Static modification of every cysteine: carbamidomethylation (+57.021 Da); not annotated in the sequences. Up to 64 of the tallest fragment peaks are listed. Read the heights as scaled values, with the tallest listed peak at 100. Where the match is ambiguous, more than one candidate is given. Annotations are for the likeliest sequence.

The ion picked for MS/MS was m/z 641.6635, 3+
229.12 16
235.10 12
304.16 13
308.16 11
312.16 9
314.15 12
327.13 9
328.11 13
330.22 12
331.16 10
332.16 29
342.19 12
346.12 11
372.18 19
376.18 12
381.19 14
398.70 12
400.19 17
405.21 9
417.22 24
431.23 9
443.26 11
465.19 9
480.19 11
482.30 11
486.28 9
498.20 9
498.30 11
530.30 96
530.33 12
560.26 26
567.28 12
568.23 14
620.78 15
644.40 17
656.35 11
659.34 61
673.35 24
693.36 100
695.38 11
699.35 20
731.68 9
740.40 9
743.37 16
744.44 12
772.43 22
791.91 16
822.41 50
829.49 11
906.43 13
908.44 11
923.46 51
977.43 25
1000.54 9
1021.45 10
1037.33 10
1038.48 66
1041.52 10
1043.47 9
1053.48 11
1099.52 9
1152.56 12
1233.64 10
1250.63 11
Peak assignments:
m/z 417.22: y3
m/z 530.30: y4
m/z 693.36: y5
m/z 822.41: y6
m/z 923.46: y7
m/z 1038.48: y8
m/z 1250.63: y10
m/z 699.35: y11 2+
m/z 229.12: b2
m/z 673.35: b6
m/z 772.43: b7
m/z 1000.54: b9
m/z 400.19: y3-NH3
m/z 906.43: y7-NH3
m/z 1021.45: y8-NH3
m/z 567.28: y9-H2O 2+
m/z 314.15: int PSF-H2O
m/z 332.16: int PSF
m/z 405.21: int YLQ
m/z 431.23: int PSFV
m/z 659.34: int PSFVID
Candidates, best first:
* VEIPSFVIDTEYLQNR - confident
Chemical formula: C87H135N21O28 | Matched intensity: 56% | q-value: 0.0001 | Protein match: Apolipoprotein B (APOB, A0A673Z788) | Position in protein: 3759-3774 | Measured neutral mass: 1921.969 Da

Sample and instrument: The peptides result from digestion with trypsin. Instrument | timsTOF Pro.